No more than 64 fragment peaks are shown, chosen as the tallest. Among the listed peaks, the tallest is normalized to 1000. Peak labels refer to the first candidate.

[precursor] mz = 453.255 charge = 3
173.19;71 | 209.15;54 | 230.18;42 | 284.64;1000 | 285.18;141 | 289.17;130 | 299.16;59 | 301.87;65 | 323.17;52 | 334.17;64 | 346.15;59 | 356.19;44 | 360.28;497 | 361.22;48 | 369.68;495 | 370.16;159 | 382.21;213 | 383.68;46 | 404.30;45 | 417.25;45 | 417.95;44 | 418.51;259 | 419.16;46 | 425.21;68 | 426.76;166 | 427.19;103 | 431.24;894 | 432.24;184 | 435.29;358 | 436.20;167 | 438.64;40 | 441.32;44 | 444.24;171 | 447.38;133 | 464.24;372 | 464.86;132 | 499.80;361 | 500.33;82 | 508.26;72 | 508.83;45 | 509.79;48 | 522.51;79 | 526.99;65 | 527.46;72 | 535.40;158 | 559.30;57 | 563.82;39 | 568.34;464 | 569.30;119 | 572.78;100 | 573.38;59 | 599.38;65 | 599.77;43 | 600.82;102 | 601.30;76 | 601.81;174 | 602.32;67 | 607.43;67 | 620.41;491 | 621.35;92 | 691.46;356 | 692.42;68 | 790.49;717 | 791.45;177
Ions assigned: 289.17 is y3 +GGR, 360.28 is y4 +A, 431.24 is y5 +A, 568.34 is y6 +H, 284.64 is y6++, 369.68 is y8++ +AV, 427.19 is y9++ +D, 404.30 is b1 +(tmtpro)-V, 620.41 is b3 +TD, 691.46 is b4 +A, 790.49 is b5 +V, 464.24 is b6++ +H, 499.80 is b7++ +A, 535.40 is b8++ +A, 563.82 is b9++ +G, 447.38 is precursor-H2O+++, 361.22 is y4 iso1, 432.24 is y5 iso1, 569.30 is y6 iso1, 621.35 is b3 iso1, 692.42 is b4 iso1, 791.45 is b5 iso1
What it could be:
#1 (tmtpro)-VTDAVHAAGGR (confident)
Modifications: a TMTpro tag on the N-terminus
Share of listed intensity explained: 64%
Cleavages seen: 9 of 10
Neutral mass: 1356.743 Da
Order taken from the database: G10-R11

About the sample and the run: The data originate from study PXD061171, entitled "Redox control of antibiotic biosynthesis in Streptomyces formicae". The sample analysed here came from Streptomyces formicae. Recorded for this sample: material: whole-cell biomass; medium: SFM agar; time: 5 days growth. For digestion, trypsin was used. MS/MS on Orbitrap Eclipse, fragmentation by CID. Fragments were measured at unit resolution, so match them within 0.5 m/z.